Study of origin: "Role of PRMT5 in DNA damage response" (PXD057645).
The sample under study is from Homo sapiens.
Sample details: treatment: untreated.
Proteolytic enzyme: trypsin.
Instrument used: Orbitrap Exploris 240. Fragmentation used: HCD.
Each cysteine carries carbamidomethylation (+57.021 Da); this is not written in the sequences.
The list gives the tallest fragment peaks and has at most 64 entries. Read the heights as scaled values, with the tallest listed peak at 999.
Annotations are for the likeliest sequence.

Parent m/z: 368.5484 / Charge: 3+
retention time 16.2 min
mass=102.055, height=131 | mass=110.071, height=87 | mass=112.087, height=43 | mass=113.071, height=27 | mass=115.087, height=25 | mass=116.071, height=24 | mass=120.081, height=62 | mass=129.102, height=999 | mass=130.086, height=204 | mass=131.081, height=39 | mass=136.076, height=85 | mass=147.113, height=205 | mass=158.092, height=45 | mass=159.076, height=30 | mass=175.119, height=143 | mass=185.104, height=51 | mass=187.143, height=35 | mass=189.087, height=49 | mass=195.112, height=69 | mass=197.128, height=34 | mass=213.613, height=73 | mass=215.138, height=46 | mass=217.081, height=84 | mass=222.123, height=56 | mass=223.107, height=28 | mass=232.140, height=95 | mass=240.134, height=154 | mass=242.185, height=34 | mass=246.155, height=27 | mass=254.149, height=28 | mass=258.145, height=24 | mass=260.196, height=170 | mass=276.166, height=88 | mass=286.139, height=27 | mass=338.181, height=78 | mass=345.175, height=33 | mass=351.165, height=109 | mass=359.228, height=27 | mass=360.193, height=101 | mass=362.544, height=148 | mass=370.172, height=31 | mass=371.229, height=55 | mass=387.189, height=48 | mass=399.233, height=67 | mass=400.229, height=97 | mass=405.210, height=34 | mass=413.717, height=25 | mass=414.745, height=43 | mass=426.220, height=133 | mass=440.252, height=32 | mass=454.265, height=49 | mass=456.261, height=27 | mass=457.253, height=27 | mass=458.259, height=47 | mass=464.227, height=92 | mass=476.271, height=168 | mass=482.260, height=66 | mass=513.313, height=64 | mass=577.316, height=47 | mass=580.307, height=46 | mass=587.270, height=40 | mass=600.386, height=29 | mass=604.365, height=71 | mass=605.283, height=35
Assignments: y1-18 (129.102) | y1 (147.113) | y1-17 (130.086) | y2 (260.196) | y4 (476.271) | b2-18 (240.134) | p-18^3+ (362.544) | a1 (102.055) | y5 (604.365) | b4-18 (482.260) | y3-18 (371.229) | b3 (387.189) | y4-18 (458.259) | y7-18^2+ (414.745) | y2-18 (242.185) | int KSE (345.175) | y6^2+ (359.228) | b7-18^2+ (413.717) | b2 (258.145)
Proposed peptide: EKEIKSELK - 99%
PTMs: none | Molecular formula: C48H86N12O17 | Monoisotopic mass: 1102.6234 Da | Intensity explained: 51% | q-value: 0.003 | Protein's organism: Homo sapiens